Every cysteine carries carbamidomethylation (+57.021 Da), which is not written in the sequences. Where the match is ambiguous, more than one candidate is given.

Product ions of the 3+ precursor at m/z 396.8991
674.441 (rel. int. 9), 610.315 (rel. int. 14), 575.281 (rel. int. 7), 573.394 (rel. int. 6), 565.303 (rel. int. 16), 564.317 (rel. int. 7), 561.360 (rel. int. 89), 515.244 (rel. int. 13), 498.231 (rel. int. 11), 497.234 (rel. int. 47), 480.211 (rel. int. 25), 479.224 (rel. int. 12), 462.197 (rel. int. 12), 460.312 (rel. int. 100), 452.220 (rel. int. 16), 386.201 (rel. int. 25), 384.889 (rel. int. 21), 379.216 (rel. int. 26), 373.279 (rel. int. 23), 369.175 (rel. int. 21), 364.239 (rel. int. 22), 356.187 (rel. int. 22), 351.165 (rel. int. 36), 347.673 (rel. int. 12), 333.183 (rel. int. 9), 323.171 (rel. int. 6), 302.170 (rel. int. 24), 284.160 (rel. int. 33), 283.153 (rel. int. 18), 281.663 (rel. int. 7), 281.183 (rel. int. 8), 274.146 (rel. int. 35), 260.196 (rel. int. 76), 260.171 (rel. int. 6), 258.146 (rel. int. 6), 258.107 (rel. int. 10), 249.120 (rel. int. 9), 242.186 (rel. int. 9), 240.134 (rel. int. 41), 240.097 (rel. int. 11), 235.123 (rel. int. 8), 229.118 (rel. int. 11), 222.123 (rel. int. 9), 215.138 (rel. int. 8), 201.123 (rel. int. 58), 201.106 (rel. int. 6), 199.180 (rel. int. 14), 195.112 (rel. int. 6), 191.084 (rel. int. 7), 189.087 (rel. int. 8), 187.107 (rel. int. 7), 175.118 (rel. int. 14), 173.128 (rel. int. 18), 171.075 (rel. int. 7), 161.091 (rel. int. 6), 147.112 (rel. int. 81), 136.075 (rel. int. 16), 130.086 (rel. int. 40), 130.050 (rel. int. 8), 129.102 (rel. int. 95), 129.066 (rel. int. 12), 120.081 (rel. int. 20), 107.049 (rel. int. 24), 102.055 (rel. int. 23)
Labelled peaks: y1 (147.112) | y2 (260.196) | y3 (373.279) | y4 (460.312) | y5 (561.360) | y5^2 (281.183) | y6 (674.441) | b2 (258.146) | b4 (515.244) | y1-H2O (129.102) | y1-NH3 (130.086) | y2-H2O (242.186) | b2-H2O (240.134) | b3-H2O (369.175) | b4-H2O (497.234) | b4-H2O^2 (249.120) | b5-H2O (610.315) | b6-H2O^2 (356.187) | a1 (102.055) | internal TS-CO (161.091) | internal TS-H2O (171.075) | internal SL-CO (173.128) | internal TS (189.087) | internal SL (201.123) | internal LT (215.138) | internal EQ-H2O (240.097) | internal EQ (258.107) | internal LTS-H2O (284.160) | internal LTS (302.170) | internal KEQ (386.201)
Candidate peptides:
#1 EKEQLTSLLK | 99%
PTMs: none
Formula: C52H93N13O18
Calculated monoisotopic mass: 1187.6762 Da
Error: -0.6 ppm
Intensity explained: 66%
Backbone bonds with an ion: 7 of 9
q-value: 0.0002
Neutral mass: 1187.675 Da

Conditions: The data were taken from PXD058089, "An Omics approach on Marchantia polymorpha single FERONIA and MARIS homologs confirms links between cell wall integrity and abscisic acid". The material is from Marchantia polymorpha. Experimental condition: run type: fraction series; material: thallus with rhizoids; pooled conditions: Tak-1, Tak-2, Mpfer-1, Mpmri-1; extract: strong cation exchange fractionation; fraction: SCX fraction 7. The peptides come from proteins digested with trypsin. Spectra were recorded on Q Exactive Plus using HCD fragmentation.